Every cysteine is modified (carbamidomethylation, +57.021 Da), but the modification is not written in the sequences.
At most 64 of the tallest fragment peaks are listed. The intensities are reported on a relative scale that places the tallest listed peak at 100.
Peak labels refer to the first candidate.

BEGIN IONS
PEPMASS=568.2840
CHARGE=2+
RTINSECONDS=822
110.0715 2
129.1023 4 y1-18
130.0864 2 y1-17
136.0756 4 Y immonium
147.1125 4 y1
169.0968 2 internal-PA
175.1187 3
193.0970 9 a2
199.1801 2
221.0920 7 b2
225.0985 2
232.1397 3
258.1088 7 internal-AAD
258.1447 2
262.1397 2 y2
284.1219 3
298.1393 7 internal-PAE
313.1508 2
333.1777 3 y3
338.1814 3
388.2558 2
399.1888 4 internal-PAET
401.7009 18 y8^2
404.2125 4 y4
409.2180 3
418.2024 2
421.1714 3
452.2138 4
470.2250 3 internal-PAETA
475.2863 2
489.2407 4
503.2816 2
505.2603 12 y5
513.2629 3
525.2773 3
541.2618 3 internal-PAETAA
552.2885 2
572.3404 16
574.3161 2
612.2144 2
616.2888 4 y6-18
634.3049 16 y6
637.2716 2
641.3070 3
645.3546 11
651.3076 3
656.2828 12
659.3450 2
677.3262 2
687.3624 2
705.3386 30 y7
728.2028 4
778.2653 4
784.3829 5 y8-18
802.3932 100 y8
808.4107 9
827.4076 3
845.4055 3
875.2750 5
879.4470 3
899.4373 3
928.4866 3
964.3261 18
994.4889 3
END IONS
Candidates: {"GYIPAETAADK": 0.99}
Mods: none
Formula: C50H78N12O18
Error: -2.0 ppm
Matched intensity: 60%
Bonds covered: 9 of 10
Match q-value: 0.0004
Source protein: 1-deoxy-D-xylulose-5-phosphate synthase (PPAR00522_LOCUS18701, A0A7S0YPI9)
Position in protein: 420-430
Observed mass: 1134.553 Da
Order not fixed by the main ion series: G1-Y2

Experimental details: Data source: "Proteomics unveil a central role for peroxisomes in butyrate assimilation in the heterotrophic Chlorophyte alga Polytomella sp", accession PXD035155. The biological source of the sample is Polytomella sp. SAG 198.80. The sample: strain: SAG 198.80; material: cells; medium: HAP medium with acetate (1 gC/L); time: exponential growth phase. Proteins were cut into peptides with trypsin. Acquisition instrument: Q Exactive HF.